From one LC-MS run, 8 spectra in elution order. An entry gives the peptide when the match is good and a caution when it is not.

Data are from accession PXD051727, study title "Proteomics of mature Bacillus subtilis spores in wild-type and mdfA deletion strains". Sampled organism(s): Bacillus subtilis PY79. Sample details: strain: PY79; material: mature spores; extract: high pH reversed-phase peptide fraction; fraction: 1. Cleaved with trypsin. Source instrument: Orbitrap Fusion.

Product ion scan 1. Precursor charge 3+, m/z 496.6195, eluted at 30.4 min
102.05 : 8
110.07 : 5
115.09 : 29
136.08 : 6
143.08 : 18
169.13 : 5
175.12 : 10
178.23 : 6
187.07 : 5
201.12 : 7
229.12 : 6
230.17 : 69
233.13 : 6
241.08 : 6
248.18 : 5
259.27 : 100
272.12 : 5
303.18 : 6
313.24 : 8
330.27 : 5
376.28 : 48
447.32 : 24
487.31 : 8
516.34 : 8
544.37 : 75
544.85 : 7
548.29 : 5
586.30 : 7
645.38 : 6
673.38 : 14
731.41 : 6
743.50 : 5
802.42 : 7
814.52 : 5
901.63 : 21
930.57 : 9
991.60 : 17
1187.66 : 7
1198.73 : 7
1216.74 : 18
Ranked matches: not identified

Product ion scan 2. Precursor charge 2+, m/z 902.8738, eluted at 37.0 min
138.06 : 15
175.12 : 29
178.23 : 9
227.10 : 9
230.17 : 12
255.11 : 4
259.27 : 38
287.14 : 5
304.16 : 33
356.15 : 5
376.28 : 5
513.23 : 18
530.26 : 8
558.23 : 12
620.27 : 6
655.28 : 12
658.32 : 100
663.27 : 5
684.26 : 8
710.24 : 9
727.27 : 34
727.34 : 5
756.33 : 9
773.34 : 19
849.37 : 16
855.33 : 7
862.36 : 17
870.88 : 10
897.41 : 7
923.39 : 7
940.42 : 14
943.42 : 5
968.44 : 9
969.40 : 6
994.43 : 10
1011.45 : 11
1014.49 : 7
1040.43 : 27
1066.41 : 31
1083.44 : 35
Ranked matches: no reliable match

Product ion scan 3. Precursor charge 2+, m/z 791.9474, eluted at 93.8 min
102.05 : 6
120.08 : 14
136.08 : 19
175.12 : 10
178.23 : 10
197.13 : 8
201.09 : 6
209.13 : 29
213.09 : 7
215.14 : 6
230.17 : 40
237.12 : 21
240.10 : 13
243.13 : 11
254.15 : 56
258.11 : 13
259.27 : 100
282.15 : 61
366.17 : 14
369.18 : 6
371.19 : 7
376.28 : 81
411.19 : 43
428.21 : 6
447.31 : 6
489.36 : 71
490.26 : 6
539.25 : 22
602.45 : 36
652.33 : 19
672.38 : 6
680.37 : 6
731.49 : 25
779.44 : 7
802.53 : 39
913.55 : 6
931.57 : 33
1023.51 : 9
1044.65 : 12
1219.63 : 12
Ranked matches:
1. (+229.16)-T(+79.97)GALLEEIAK(+229.16) (more likely than not)
Annotated peaks: [(102.05, "E immonium"), (230.17, "cleaved tag"), (376.28, "y1+"), (411.19, "b1+"), (447.31, "y2+"), (539.25, "b3+"), (652.33, "b4+"), (913.55, "y6-H2O+"), (931.57, "y6+"), (1023.51, "b7+"), (1044.65, "y7+")]

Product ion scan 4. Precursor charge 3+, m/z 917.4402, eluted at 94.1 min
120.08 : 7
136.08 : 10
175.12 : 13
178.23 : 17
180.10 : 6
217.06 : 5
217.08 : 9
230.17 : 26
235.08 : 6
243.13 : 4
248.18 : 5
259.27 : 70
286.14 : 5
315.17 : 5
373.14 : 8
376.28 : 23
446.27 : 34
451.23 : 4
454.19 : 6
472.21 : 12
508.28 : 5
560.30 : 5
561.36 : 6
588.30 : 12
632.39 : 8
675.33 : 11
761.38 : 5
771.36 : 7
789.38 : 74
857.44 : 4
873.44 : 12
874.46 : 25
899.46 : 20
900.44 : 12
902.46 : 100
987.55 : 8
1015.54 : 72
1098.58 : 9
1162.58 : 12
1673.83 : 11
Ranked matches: no peptide assigned

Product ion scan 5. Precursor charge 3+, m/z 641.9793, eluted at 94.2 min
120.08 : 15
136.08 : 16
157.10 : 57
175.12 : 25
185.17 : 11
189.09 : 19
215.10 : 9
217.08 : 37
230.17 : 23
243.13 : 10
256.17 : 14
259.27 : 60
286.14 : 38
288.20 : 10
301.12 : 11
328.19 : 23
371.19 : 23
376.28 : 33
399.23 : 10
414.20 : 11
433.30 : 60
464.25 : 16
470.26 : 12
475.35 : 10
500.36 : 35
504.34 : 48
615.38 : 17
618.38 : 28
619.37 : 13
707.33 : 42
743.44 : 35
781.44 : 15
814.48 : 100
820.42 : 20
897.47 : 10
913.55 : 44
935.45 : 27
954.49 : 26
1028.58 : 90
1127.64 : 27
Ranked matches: no peptide assigned

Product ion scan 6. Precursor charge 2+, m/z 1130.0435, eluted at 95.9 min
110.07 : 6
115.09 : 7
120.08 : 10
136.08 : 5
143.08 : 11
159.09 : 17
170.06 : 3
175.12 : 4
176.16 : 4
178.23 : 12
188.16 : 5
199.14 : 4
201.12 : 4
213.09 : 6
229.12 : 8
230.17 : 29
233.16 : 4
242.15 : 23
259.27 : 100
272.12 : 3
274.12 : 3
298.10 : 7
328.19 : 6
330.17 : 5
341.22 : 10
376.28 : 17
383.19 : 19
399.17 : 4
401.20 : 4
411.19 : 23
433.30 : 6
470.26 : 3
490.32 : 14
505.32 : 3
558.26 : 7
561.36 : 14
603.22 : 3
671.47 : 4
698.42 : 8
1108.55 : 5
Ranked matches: none found

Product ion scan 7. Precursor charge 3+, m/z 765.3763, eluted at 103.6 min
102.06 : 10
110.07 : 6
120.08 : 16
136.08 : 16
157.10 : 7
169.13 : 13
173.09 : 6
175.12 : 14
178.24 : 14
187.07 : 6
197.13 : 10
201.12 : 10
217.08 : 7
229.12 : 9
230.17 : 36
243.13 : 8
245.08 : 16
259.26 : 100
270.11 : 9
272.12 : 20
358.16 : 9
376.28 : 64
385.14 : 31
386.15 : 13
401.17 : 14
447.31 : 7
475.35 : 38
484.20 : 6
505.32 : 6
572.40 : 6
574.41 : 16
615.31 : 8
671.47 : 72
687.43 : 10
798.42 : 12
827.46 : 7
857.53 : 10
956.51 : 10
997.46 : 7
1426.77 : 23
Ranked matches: unassigned

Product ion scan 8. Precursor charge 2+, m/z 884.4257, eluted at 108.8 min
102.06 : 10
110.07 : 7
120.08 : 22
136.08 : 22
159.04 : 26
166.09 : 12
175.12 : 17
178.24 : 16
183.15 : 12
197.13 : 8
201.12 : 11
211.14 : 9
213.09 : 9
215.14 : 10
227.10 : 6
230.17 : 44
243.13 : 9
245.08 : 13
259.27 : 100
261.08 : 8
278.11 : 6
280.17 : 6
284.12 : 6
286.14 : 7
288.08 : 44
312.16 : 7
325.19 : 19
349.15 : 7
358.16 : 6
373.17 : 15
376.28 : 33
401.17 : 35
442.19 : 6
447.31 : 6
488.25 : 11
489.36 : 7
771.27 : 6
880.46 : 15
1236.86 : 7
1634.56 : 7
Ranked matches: no confident match